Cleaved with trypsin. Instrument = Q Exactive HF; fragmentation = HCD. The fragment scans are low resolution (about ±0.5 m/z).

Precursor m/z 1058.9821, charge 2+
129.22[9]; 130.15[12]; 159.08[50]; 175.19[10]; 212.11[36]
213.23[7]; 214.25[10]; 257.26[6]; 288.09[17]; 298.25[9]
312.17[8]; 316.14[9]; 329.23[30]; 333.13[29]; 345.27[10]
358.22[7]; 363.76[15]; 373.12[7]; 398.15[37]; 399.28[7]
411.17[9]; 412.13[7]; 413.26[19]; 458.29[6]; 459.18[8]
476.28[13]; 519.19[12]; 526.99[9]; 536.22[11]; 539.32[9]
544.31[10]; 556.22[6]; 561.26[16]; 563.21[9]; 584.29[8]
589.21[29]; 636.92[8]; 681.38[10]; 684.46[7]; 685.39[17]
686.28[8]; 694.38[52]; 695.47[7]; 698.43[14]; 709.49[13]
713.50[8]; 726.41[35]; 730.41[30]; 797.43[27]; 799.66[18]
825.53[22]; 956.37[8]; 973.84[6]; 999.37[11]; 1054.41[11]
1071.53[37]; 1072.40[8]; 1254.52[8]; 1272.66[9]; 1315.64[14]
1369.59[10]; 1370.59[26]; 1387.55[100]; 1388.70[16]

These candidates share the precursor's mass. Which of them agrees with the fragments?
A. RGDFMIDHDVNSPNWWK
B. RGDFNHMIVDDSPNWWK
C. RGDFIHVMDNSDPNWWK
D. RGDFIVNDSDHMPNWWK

RGDFIHVMDNSDPNWWK, labeled C. Matched b and y ions stand at 10 for A, 11 for B, 17 for C and 12 for D.

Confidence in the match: 0.99
Fragment assignments: 1387.55: b12, 694.38: b12^2, 159.08: imm. W, 1071.53: b9, 726.41: b6, 329.23: b3, 730.41: y5, 589.21: b5, 333.13: y2, 797.43: a7, 1370.59: b12-NH3, 825.53: b7, 561.26: a5, 1388.70: b12 M+1, 698.43: a6, 709.49: b6-NH3, 476.28: b4, 519.19: y3, 130.15: y1-NH3, 1054.41: b9-NH3, 214.25: b2, 1369.59: b12-H2O, 316.14: y2-NH3, 1272.66: b11, 129.22: a1 or y1-H2O, 312.17: b3-NH3, 1254.52: b11-H2O, 636.92: b11^2, 1072.40: b9 M+1, 713.50: y5-NH3, 956.37: b8, 459.18: b4-NH3, 458.29: b4-H2O